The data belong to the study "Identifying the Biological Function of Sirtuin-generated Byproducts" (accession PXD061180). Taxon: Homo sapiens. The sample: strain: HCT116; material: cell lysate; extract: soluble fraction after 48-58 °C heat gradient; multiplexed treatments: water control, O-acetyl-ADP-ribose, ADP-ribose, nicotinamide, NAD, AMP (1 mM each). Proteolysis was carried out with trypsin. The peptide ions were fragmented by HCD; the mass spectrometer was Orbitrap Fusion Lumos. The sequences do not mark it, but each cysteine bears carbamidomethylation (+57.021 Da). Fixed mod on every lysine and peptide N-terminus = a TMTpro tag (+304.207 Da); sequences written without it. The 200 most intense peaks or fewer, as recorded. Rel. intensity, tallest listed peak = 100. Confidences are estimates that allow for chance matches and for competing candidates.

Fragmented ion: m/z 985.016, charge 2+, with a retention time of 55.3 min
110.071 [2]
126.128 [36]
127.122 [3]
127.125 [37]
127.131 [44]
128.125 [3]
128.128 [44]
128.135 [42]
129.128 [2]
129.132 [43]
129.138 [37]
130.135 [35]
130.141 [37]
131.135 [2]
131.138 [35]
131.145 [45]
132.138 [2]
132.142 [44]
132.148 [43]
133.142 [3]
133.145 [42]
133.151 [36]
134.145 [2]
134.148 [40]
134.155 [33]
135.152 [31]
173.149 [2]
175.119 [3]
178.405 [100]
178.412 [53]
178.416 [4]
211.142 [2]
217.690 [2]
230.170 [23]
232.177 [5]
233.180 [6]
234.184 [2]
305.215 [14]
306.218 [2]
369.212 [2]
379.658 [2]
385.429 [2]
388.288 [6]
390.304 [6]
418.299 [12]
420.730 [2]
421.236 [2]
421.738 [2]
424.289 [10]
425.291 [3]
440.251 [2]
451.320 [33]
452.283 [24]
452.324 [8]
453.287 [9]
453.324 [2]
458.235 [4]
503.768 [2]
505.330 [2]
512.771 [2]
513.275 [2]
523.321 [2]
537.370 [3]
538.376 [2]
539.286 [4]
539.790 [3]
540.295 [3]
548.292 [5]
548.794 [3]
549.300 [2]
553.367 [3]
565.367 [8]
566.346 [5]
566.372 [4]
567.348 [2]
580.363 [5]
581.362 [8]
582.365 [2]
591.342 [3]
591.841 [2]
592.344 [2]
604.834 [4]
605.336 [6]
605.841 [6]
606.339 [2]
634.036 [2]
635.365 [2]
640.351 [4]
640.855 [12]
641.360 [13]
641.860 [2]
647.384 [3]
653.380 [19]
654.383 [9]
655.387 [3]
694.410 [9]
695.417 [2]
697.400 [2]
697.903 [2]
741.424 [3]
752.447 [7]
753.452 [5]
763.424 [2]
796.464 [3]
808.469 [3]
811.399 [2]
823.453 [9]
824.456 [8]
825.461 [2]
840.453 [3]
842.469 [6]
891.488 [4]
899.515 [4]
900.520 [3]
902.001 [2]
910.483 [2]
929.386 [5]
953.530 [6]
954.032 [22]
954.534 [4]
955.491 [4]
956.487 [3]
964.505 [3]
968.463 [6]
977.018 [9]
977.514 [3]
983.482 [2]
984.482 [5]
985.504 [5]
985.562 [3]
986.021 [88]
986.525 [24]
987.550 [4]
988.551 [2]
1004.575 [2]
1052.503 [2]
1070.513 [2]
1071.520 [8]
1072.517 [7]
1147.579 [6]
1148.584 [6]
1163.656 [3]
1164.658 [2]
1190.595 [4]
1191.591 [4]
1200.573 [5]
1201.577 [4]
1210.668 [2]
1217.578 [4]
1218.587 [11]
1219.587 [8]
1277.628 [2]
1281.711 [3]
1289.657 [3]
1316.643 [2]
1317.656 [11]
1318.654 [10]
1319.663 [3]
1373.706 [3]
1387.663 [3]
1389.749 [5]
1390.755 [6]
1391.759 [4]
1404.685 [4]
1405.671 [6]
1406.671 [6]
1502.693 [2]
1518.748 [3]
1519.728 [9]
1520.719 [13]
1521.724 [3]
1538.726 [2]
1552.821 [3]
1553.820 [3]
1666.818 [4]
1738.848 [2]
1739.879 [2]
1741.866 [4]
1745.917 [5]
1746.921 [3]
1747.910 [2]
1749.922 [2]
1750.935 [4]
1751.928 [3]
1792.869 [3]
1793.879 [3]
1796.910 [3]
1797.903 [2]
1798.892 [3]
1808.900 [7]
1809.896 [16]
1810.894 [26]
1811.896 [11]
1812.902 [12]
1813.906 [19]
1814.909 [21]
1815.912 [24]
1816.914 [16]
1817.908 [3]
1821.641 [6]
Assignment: FIEECSFVSDK
Assignment confidence: near certain
Theoretical neutral mass: 1968.0160 Da | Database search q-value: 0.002 | Order taken from the database: C5-S6
Identified fragments: 451.320 [y(1) +K], 566.346 [y(2) +D], 653.380 [y(3) +S], 752.447 [y(4) +V], 899.515 [y(5) +F], 452.283 [b(1) +F], 565.367 [b(2) +I], 694.410 [b(3) +E], 823.453 [b(4) +E], 1070.513 [b(6) +CS], 1217.578 [b(7) +F], 1316.643 [b(8) +V], 635.365 [y(3)-H2O], 1052.503 [b(6)-H2O], 424.289 [a(1)], 537.370 [a(2)], 305.215 [cleaved tag], 126.128 [tag reporter], 127.122 [tag reporter], 127.125 [tag reporter], 127.131 [tag reporter], 128.125 [tag reporter], 128.128 [tag reporter], 128.135 [tag reporter], 129.128 [tag reporter], 129.132 [tag reporter], 129.138 [tag reporter], 130.135 [tag reporter], 130.141 [tag reporter], 131.135 [tag reporter], 131.138 [tag reporter], 131.145 [tag reporter], 132.138 [tag reporter], 132.142 [tag reporter], 132.148 [tag reporter], 133.142 [tag reporter], 133.145 [tag reporter], 133.151 [tag reporter], 134.145 [tag reporter], 134.148 [tag reporter], 134.155 [tag reporter], 135.152 [tag reporter], 306.218 [cleaved tag isotope], 425.291 [a(1) isotope], 452.324 [y(1) isotope], 453.287 [b(1) isotope], 453.324 [y(1) 2nd isotope], 538.376 [a(2) isotope], 566.372 [b(2) isotope], 567.348 [y(2) isotope], 654.383 [y(3) isotope], 655.387 [y(3) 2nd isotope], 695.417 [b(3) isotope], 753.452 [y(4) isotope], 824.456 [b(4) isotope], 825.461 [b(4) 2nd isotope], 900.520 [y(5) isotope]